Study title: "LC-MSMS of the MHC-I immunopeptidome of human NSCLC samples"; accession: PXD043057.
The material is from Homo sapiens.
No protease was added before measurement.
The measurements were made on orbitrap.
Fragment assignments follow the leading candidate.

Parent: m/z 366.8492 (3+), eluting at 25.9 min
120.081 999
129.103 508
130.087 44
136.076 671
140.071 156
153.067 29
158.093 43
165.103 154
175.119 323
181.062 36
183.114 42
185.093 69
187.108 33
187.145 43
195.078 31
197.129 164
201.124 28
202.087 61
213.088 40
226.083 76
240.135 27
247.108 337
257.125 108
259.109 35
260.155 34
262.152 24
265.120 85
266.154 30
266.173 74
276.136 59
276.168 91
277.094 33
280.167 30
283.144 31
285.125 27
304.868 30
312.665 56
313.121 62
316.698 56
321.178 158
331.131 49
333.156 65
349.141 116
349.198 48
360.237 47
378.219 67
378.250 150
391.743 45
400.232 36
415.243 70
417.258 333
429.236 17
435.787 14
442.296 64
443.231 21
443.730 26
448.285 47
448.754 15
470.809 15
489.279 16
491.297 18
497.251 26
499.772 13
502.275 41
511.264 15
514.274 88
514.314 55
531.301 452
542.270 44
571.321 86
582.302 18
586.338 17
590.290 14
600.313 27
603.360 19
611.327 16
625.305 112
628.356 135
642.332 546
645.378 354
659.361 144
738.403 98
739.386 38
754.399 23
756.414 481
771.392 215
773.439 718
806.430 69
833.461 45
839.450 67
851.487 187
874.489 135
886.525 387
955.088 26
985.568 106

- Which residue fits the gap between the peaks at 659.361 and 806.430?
  Difference 147.069, in line with phenylalanine (F) (residue mass 147.068).

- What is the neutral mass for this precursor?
  1097.526 Da, which is the difference m/z − 1.00728 multiplied by 3.

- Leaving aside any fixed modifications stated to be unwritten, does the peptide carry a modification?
  No.

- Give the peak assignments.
  175.119 is y1+ +R; 360.237 is y3+ +GK; 417.258 is y4+ +G; 531.301 is y5+ +N; 266.154 is y5++; 659.361 is y6+ +Q; 806.430 is y7+ +F; 158.093 is y1-NH3+; 400.232 is y4-NH3+; 514.274 is y5-NH3+; 642.332 is y6-NH3+; 265.120 is a2+; 120.081 is imm F; 136.076 is imm Y

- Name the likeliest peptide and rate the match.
  EYFQNGGKR (very strong)

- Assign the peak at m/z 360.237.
  The signal at m/z 360.237 is annotated y3+: the last 3 residues (GKR), charge 1+.

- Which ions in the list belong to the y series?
  y1, y3, y4, y5, y6 and y7.

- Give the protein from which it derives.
  S-adenosylmethionine sensor upstream of mTORC1 (SAMTOR, Q1RMZ1), residues 105 to 113.